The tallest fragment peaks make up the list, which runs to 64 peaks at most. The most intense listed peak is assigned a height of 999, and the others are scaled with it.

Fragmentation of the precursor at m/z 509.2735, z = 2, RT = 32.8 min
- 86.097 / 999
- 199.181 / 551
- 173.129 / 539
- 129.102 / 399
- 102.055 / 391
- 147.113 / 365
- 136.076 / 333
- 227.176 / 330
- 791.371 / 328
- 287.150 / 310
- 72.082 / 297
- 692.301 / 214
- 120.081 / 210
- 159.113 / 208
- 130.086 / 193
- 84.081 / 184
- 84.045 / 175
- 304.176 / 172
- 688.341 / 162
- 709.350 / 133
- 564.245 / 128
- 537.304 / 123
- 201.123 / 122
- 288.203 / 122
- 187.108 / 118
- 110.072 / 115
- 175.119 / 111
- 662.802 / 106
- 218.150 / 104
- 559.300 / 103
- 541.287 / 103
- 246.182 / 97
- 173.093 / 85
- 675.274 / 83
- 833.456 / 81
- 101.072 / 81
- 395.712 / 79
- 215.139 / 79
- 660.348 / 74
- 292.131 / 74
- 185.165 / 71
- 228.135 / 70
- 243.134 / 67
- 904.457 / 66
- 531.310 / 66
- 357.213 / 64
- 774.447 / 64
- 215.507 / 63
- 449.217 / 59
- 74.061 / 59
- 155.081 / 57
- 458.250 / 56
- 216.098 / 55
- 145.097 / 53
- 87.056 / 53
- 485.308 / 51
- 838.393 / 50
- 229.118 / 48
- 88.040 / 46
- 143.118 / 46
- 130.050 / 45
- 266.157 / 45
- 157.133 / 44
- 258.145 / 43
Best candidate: LLVQDC(cam)AAK 99%
Calculated monoisotopic mass: 1016.5325 Da | Backbone bonds with an ion: 7 of 8 | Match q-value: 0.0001 | Species: Ectocarpus siliculosus | Measured neutral mass: 1016.532 Da | Order not shown by the fragments: C6-A7
Identified fragments: y1 (147.113), y2 (218.150), y4 (449.217), y5 (564.245), y6 (692.301), y7 (791.371), y8 (904.457), b2 (227.176), y1-H2O (129.102), y1-NH3 (130.086), y2-NH3 (201.123), y6-NH3 (675.274), a2 (199.181), immonium V (72.082), immonium Q-NH3 (84.045), immonium K-NH3 (84.081), immonium L/I (86.097), immonium D (88.040), immonium Q (101.072)
Likely co-fragmented peptide: FRPGTEEGDYQVK, charge 3, m/z 509.25; its peaks: y2 (246.182), b2 (304.176), b4 (458.250), y4 (537.304), b5 (559.300), b6 (688.341), y6 (709.350), y7 (838.393)

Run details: Sampled organism(s): Ectocarpus siliculosus. The study surveys histone post-translational modifications in the brown alga Ectocarpus by mass spectrometry of gel-purified histones. It combines this census with ChIP-seq and RNA-seq of sporophyte and gametophyte generations to relate histone marks to generation-biased gene expression. The deposited runs are identification runs. Experimental condition: strain: Ec32; material: histones from isolated nuclei; extract: acid-extracted histones, SDS-PAGE gel band, protease digest. The digest was prepared with trypsin. MS/MS on Q Exactive HF-X, fragmentation by HCD.